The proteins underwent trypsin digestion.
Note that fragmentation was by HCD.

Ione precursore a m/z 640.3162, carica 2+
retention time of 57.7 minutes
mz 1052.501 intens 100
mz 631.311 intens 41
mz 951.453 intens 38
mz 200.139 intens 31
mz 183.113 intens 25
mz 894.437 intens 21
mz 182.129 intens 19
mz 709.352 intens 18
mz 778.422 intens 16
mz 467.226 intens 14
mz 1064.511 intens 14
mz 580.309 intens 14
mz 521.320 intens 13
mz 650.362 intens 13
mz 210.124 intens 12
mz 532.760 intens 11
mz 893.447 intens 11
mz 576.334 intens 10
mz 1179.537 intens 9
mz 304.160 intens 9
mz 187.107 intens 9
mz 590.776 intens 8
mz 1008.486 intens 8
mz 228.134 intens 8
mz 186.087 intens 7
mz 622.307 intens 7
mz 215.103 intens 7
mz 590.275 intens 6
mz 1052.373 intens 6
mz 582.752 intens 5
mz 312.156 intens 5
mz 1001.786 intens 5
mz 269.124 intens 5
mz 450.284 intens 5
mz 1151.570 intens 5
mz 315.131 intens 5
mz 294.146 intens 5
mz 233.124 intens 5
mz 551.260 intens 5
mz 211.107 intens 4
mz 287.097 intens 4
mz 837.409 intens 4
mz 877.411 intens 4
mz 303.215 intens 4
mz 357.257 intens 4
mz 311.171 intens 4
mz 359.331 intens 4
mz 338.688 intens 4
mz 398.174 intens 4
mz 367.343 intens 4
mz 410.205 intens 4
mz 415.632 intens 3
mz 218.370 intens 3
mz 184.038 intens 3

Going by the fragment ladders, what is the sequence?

The precursor ion at m/z 640.3162 carries charge 2+, so its neutral mass is 1278.618 Da.

Here is the y series, read from the C-terminus and starting from water plus a proton (19.018):
y2 304.160: +285.142 = perhaps E + R, or V + W (order unknown)
y3 467.226: +163.066 = Y
y4 580.309: +113.083 = L/I
y5 709.352: +129.043 = E
y6 837.409: +128.057 = Q
y7 894.437: +57.028 = G
y8 951.453: +57.016 = G
y9 1052.501: +101.048 = T
y10 1151.570: +99.069 = V
Gap between the last y ion and the whole peptide (MH+): 128.06 = Q

So far the sequence reads QVTGGQELY{285.142}, with masses in place of the unread parts. L is written for L/I.

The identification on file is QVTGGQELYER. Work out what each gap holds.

The gap of 285.142 is ER, calculated 285.144.
The whole peptide comes to 1278.620 Da, against 1278.618 measured.

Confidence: near certain, 99%
Labelled peaks: y2+ at 304.160, y3+ at 467.226, y4+ at 580.309, y5+ at 709.352, y6+ at 837.409, y7+ at 894.437, y8+ at 951.453, y9+ at 1052.501, y10+ at 1151.570, b2+ at 228.134, y6-H2O++ at 410.205, y7-NH3+ at 877.411, b2-H2O+ at 210.124, b2-NH3+ at 211.107, b3-H2O+ at 311.171, b3-NH3+ at 312.156, a2+ at 200.139, precursor-H2O++ at 631.311, int(GQ) at 186.087, int(GQE) at 315.131